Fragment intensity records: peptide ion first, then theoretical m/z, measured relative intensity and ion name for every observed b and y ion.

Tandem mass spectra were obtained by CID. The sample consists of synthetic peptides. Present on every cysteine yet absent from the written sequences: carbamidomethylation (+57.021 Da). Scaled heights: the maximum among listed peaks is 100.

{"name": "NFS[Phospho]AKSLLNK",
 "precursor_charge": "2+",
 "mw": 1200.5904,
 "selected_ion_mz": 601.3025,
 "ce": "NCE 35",
 "msms": [[261.156,17,"y2"],[262.119,14,"b2"],[287.682,2,"y5++"],[314.628,10,"b5++"],[358.144,5,"b6++"],[374.240,9,"y3"],[387.248,2,"y7++"],[429.117,8,"b3"],[471.228,35,"b8++"],[487.324,9,"y4"],[500.154,14,"b4"],[528.250,4,"b9++"],[544.281,100,"y9++"],[574.356,43,"y5"],[628.249,3,"b5"],[702.451,14,"y6"],[715.281,3,"b6"],[773.488,57,"y7"],[828.365,7,"b7"],[940.486,12,"y8"],[941.449,22,"b8"],[1055.492,6,"b9"]]}

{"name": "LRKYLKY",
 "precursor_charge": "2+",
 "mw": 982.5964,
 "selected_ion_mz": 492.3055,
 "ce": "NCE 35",
 "msms": [[270.192,2,"b2"],[310.176,3,"y2"],[398.287,1,"b3"],[401.769,100,"b6++"],[435.763,1,"y6++"],[561.351,2,"b4"],[674.435,18,"b5"],[714.419,1,"y5"],[802.530,2,"b6"]]}

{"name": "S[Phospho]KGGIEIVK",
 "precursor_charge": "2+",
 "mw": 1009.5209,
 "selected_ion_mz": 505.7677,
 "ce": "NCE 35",
 "msms": [[147.113,3,"y1"],[246.181,6,"y2"],[296.101,2,"b2"],[359.265,9,"y3"],[422.269,8,"y8++"],[432.715,2,"b8++"],[488.308,10,"y4"],[601.392,2,"y5"],[652.270,1,"b6"],[658.413,37,"y6"],[715.435,100,"y7"],[765.354,2,"b7"],[864.423,4,"b8"]]}

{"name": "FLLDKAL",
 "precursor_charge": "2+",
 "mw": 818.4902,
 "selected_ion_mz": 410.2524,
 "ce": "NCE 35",
 "msms": [[132.102,3,"y1"],[261.160,44,"b2"],[331.234,2,"y3"],[344.705,3,"b6++"],[374.244,5,"b3"],[446.261,10,"y4"],[559.345,100,"y5"],[617.366,1,"b5"],[672.429,3,"y6"],[688.403,7,"b6"]]}

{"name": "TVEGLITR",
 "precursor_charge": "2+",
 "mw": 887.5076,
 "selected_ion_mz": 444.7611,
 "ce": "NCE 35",
 "msms": [[175.119,7,"y1"],[201.123,33,"b2"],[276.167,8,"y2"],[330.166,10,"b3"],[344.703,5,"y6++"],[387.187,3,"b4"],[389.251,14,"y3"],[394.237,2,"y7++"],[500.271,5,"b5"],[502.335,4,"y4"],[559.356,22,"y5"],[613.356,5,"b6"],[688.399,100,"y6"],[714.403,2,"b7"]]}

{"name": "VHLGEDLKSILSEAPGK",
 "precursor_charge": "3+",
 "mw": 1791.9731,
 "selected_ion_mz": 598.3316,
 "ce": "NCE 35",
 "msms": [[186.616,1,"y4++"],[204.134,2,"y2"],[251.137,2,"y5++"],[294.653,1,"y6++"],[301.187,23,"y3"],[351.195,9,"y7++"],[372.224,19,"y4"],[382.701,1,"b7++"],[407.240,3,"b4"],[446.748,28,"b8++"],[451.253,3,"y9++"],[490.264,44,"b9++"],[501.267,32,"y5"],[515.301,4,"y10++"],[536.283,3,"b5"],[546.806,97,"b10++"],[571.843,10,"y11++"],[588.299,100,"y6"],[603.348,4,"b11++"],[629.356,2,"y12++"],[646.864,29,"b12++"],[651.310,2,"b6"],[693.877,2,"y13++"],[701.383,88,"y7"],[711.385,26,"b13++"],[722.388,2,"y14++"],[746.904,32,"b14++"],[764.394,2,"b7"],[778.930,2,"y15++"],[795.430,7,"b15++"],[814.467,12,"y8"],[823.941,5,"b16++"],[847.460,2,"y16++"],[892.489,10,"b8"],[901.499,10,"y9"],[979.521,13,"b9"],[1092.605,10,"b10"]]}

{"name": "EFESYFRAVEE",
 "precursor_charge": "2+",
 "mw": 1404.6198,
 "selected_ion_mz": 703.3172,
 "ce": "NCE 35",
 "msms": [[277.118,24,"b2"],[302.158,2,"y5++"],[376.171,7,"y3"],[406.161,4,"b3"],[447.209,11,"y4"],[457.224,14,"y7++"],[480.217,7,"b7++"],[493.193,7,"b4"],[500.740,9,"y8++"],[515.735,47,"b8++"],[565.262,30,"y9++"],[603.310,51,"y5"],[629.791,99,"b10++"],[638.796,100,"y10++"],[656.256,20,"b5"],[750.378,38,"y6"],[803.325,12,"b6"],[913.441,11,"y7"],[959.426,19,"b7"],[1000.473,14,"y8"],[1030.463,21,"b8"],[1129.531,84,"b9"],[1258.574,11,"b10"]]}

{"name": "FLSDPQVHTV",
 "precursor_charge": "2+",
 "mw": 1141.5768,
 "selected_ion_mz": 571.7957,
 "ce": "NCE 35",
 "msms": [[261.160,34,"b2"],[340.690,4,"y6++"],[348.192,8,"b3"],[356.193,12,"y3"],[441.719,3,"y8++"],[455.261,12,"y4"],[463.219,23,"b4"],[498.261,4,"y9++"],[513.256,9,"b9++"],[583.320,1,"y5"],[680.373,44,"y6"],[688.330,2,"b6"],[787.398,8,"b7"],[795.400,14,"y7"],[882.432,100,"y8"],[924.457,2,"b8"],[995.516,1,"y9"]]}

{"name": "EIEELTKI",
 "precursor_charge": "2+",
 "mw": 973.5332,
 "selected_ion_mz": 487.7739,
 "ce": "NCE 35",
 "msms": [[243.134,17,"b2"],[260.197,100,"y2"],[361.245,90,"y3"],[366.711,16,"y6++"],[372.177,10,"b3"],[422.227,41,"b7++"],[423.253,2,"y7++"],[474.329,67,"y4"],[501.219,2,"b4"],[603.371,38,"y5"],[614.303,6,"b5"],[715.351,25,"b6"],[732.414,41,"y6"],[843.446,56,"b7"]]}

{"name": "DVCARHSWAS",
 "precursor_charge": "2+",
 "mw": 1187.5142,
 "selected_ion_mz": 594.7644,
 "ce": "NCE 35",
 "msms": [[215.103,2,"b2"],[363.166,2,"y3"],[370.169,2,"b6++"],[375.133,2,"b3"],[413.685,10,"b7++"],[446.170,1,"b4"],[450.198,2,"y4"],[487.717,18,"y8++"],[506.725,47,"b8++"],[537.251,32,"y9++"],[542.243,100,"b9++"],[587.257,5,"y5"],[602.271,5,"b5"],[739.330,12,"b6"],[743.358,6,"y6"],[814.395,9,"y7"],[826.362,16,"b7"],[974.426,8,"y8"],[1012.442,2,"b8"]]}

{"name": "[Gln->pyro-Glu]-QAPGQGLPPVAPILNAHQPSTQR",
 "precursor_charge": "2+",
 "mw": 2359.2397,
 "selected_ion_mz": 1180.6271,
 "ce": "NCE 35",
 "msms": [[522.231,12,"b6"],[588.310,20,"y5"],[635.315,3,"b7"],[681.368,2,"y12++"],[716.369,7,"y6"],[814.947,3,"y15++"],[853.427,6,"y7"],[863.473,100,"y16++"],[920.015,3,"y17++"],[924.465,6,"y8"],[948.526,3,"y18++"],[1038.508,8,"y9"],[1089.593,12,"y21++"],[1151.592,6,"y10"],[1361.728,33,"y12"],[1432.766,20,"y13"],[1507.827,1,"b16"],[1531.834,1,"y14"],[1628.887,5,"y15"],[1644.886,4,"b17"],[1725.939,25,"y16"],[1772.944,13,"b18"]]}

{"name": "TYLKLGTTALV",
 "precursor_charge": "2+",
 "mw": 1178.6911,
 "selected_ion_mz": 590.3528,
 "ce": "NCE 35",
 "msms": [[231.170,8,"y2"],[265.118,30,"b2"],[302.207,3,"y3"],[378.202,20,"b3"],[389.229,2,"b7++"],[403.255,5,"y4"],[439.753,2,"b8++"],[458.297,4,"y9++"],[475.271,53,"b9++"],[504.303,9,"y5"],[506.297,21,"b4"],[531.813,100,"b10++"],[539.829,3,"y10++"],[561.324,6,"y6"],[619.381,11,"b5"],[674.408,28,"y7"],[676.403,17,"b6"],[777.451,9,"b7"],[802.503,27,"y8"],[878.498,7,"b8"],[915.587,72,"y9"],[949.535,52,"b9"],[1062.619,11,"b10"]]}

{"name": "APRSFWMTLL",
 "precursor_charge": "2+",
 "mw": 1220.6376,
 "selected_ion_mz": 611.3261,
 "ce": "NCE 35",
 "msms": [[245.186,15,"y2"],[325.198,7,"b3"],[346.234,7,"y3"],[438.713,2,"b7++"],[477.274,8,"y4"],[489.237,29,"b8++"],[545.779,100,"b9++"],[559.299,7,"b5"],[575.807,2,"y9++"],[663.353,2,"y5"],[745.378,14,"b6"],[876.419,27,"b7"],[977.466,39,"b8"],[1090.550,5,"b9"]]}